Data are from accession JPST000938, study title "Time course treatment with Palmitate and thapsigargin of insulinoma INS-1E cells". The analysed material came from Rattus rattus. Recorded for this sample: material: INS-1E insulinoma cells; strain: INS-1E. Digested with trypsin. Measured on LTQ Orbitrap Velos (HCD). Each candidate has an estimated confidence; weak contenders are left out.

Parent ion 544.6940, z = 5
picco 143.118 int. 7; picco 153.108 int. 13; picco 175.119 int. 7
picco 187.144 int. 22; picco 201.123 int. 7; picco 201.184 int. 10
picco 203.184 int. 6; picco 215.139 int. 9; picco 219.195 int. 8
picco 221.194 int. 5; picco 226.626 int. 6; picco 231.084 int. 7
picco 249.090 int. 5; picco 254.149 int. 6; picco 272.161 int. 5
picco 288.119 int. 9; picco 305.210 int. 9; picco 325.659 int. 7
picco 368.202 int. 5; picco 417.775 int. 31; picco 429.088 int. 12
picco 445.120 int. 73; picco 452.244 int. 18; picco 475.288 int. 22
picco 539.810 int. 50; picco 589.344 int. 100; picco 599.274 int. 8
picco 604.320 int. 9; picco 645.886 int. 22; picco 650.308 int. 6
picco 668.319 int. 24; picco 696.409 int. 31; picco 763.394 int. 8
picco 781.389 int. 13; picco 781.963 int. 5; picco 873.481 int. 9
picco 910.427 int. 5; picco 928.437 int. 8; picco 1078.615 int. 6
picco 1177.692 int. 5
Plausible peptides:
1. [iTRAQ8plex]-M[Oxidation]TDIM[Oxidation]TEGITIVEDINK[iTRAQ8plex]R | secure
Modified residues: an iTRAQ 8-plex tag on the N-terminus, oxidation on M1, oxidation on M5 and an iTRAQ 8-plex tag on K17; Calculated monoisotopic mass: 2718.4393 Da; Intensity explained: 67%; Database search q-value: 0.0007; Precursor neutral mass: 2718.434 Da; Stretches of unproven order: T2-D3, I4-M5, T6-I9, I15-K17
Annotated peaks: 175.12 -> y1+; 417.78 -> y4++; 475.29 -> y5++; 1078.62 -> y6+; 539.81 -> y6++; 1177.69 -> y7+; 589.34 -> y7++; 645.89 -> y8++; 696.41 -> y9++; 452.24 -> b1+; 668.32 -> b3+; 928.44 -> b5+; 604.32 -> b3-CH4SO+; 650.31 -> b3-H2O+; 763.39 -> b4-H2O+; 910.43 -> b5-H2O+; 187.14 -> internal IT-CO; 215.14 -> internal IT; 249.09 -> internal M[Oxidation]T; 254.15 -> internal GIT-H2O; 272.16 -> internal GIT; 288.12 -> internal TEG; 305.21 -> intact tag